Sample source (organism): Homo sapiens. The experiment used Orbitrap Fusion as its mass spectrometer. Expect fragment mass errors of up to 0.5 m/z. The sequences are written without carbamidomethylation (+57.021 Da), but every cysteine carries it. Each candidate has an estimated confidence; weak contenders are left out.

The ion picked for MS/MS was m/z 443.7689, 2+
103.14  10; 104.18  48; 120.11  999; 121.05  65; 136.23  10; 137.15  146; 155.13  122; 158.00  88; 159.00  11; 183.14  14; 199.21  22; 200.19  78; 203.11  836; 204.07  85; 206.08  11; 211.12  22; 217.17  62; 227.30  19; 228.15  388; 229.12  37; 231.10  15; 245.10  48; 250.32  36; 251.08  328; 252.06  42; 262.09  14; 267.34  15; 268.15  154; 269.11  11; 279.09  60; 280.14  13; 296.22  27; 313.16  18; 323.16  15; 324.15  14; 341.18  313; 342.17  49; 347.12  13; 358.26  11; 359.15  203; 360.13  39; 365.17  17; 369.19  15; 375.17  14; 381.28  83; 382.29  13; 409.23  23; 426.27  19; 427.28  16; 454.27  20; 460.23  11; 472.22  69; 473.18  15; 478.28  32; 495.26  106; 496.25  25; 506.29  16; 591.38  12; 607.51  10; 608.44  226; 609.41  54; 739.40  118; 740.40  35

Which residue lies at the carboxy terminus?
That is lysine (K).

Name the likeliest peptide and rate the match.
FMINLLK(+8) (0.99)

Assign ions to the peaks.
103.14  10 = ?; 104.18  48 = immonium M; 120.11  999 = ?; 121.05  65 = ?; 136.23  10 = ?; 137.15  146 = y(1)-18; 155.13  122 = y(1); 158.00  88 = ?; 159.00  11 = ?; 183.14  14 = ?; 199.21  22 = ?; 200.19  78 = ?; 203.11  836 = ?; 204.07  85 = ?; 206.08  11 = ?; 211.12  22 = ?; 217.17  62 = ?; 227.30  19 = ?; 228.15  388 = ?; 229.12  37 = ?; 231.10  15 = ?; 245.10  48 = ?; 250.32  36 = ?; 251.08  328 = a(2); 252.06  42 = ?; 262.09  14 = ?; 267.34  15 = ?; 268.15  154 = y(2); 269.11  11 = ?; 279.09  60 = b(2); 280.14  13 = ?; 296.22  27 = ?; 313.16  18 = ?; 323.16  15 = ?; 324.15  14 = ?; 341.18  313 = ?; 342.17  49 = ?; 347.12  13 = ?; 358.26  11 = ?; 359.15  203 = ?; 360.13  39 = ?; 365.17  17 = ?; 369.19  15 = ?; 375.17  14 = ?; 381.28  83 = y(3); 382.29  13 = y(3) isotope; 409.23  23 = ?; 426.27  19 = ?; 427.28  16 = ?; 454.27  20 = ?; 460.23  11 = ?; 472.22  69 = ?; 473.18  15 = ?; 478.28  32 = ?; 495.26  106 = y(4); 496.25  25 = y(4) isotope; 506.29  16 = ?; 591.38  12 = ?; 607.51  10 = ?; 608.44  226 = y(5); 609.41  54 = y(5) isotope; 739.40  118 = y(6); 740.40  35 = y(6) isotope

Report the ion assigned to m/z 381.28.
The ion observed at m/z 381.28 is y(3). It represents the last 3 residues (LLK), charge 1+.

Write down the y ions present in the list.
y1, y2, y3, y4, y5 and y6.